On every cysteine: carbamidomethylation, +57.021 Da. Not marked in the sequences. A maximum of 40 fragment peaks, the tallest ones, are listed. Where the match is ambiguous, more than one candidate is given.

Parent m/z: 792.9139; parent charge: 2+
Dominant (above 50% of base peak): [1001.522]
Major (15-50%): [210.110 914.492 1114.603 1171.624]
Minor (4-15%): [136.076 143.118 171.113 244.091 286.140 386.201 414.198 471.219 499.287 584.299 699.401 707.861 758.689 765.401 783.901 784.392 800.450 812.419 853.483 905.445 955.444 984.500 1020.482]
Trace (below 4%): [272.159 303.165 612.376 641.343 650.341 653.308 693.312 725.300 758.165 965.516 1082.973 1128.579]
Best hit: AVDQGISNTSLLNSR[Label:13C(6)15N(4)]
Confidence: 99%
PTMs: a heavy SILAC label on R15
Intensity explained: 74%
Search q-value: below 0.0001
Protein: Mitochondrial fission regulator 2 (MTFR2, Q6P444)
Species: Homo sapiens
Neutral mass: 1583.813 Da
Interpreted peaks: 272.16 is y(2)+, 386.20 is y(3)+, 499.29 is y(4)+, 699.40 is y(6)+, 800.45 is y(7)+, 914.49 is y(8)+, 1001.52 is y(9)+, 1114.60 is y(10)+, 1171.62 is y(11)+, 650.34 is y(12)++, 707.86 is y(13)++, 171.11 is b(2)+, 286.14 is b(3)+, 414.20 is b(4)+, 471.22 is b(5)+, 584.30 is b(6)+, 984.50 is y(9)-NH3+, 641.34 is y(12)-H2O++, 955.44 is b(10)-H2O+, 143.12 is a(2)+, 783.90 is p-H2O++, 244.09 is int(DQ)

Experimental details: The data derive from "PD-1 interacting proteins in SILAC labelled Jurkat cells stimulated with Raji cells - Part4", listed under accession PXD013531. The sample was taken from Homo sapiens. Sample conditions: strain: Jurkat T cells with heavy-labelled Raji B cells; material: PD-1-OST affinity-purified complexes from cell lysate; extract: Strep-Tactin affinity purification. Digestion was done with trypsin. Acquisition instrument: Orbitrap Fusion Lumos. Fragments with a clear isotope pattern were recalculated as singly charged ions.